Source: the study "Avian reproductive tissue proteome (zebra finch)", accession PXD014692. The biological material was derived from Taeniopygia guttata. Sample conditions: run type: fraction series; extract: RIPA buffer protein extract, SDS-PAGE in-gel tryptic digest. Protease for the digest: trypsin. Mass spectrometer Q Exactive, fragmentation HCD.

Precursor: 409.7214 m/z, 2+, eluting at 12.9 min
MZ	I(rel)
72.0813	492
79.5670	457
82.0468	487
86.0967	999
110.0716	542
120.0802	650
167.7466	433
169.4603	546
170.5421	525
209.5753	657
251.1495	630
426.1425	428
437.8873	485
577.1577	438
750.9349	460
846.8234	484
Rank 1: HLQHAGR
Match probability: 60%
Other contenders: none close
Measured neutral mass: 817.428 Da
Labelled peaks:
b2 +HL 251.1495
Imm-L/I 86.0967
Imm-H 110.0716